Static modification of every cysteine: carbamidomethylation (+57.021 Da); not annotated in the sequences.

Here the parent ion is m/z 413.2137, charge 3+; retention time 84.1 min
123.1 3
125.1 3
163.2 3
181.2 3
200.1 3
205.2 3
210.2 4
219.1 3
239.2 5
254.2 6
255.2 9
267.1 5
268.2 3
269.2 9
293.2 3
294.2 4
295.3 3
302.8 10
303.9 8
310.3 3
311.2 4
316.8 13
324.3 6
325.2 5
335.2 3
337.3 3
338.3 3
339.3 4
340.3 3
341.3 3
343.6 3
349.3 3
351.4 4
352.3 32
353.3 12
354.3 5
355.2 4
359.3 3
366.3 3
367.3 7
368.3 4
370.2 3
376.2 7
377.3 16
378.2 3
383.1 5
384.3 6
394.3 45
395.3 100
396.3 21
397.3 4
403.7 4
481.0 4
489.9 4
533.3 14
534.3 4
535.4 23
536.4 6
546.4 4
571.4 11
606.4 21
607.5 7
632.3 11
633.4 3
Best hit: QM(ox)EQVAQFLK
Reliability: 80%
Could also be: another sequence or form [20%]
Measured neutral mass: 1236.619 Da
Peak labels: b5(2+) (316.8); b6(2+) (352.3); a3 (377.3); b4 (533.3); b4 13C (534.3); y4 (535.4); y4 13C (536.4); y5 (606.4); y5 13C (607.5); b5 (632.3); b5 13C (633.4)

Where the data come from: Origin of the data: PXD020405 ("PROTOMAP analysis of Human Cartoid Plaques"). The specimen is from Homo sapiens. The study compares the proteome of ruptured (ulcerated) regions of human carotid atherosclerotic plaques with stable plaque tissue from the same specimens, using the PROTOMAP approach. Digestion: trypsin. Peptides were fragmented with CID. Fragments were measured at unit resolution, so match them within 0.5 m/z.